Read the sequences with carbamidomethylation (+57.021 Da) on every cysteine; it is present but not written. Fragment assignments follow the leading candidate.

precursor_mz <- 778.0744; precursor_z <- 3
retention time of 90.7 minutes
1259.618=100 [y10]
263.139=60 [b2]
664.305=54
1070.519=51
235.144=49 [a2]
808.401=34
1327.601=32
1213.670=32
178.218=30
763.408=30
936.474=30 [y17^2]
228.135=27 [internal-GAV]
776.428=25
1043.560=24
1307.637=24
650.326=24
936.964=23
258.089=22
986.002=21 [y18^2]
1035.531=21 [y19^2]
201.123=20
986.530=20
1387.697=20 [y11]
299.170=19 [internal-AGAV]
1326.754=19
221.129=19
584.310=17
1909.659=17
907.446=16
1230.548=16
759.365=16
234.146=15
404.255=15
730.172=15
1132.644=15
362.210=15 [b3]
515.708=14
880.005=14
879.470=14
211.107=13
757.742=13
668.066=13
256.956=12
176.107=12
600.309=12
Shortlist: {"YVVVDAAGAVKPQCCVDIVIR": "very likely, 90%"}
Monoisotopic mass: 2331.2079 Da; Intensity explained: 33%; Backbone bonds with an ion: 5 of 20; Organism: Homo sapiens; Observed mass: 2331.201 Da

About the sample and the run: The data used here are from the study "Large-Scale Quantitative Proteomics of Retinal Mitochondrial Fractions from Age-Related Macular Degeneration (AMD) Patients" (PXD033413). The biological source of the sample is Homo sapiens. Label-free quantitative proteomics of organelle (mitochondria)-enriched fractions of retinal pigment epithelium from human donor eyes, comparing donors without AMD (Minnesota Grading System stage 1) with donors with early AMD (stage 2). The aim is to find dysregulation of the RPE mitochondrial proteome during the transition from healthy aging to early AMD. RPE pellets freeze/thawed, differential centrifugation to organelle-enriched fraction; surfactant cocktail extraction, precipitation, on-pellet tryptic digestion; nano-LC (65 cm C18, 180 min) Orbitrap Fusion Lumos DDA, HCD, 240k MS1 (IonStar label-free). The sample: material: retinal pigment epithelium, organelle-enriched fraction; clinical group: early AMD (Minnesota Grading System stage 2). Digestion protease: trypsin. The mass spectrometer was Orbitrap Fusion Lumos.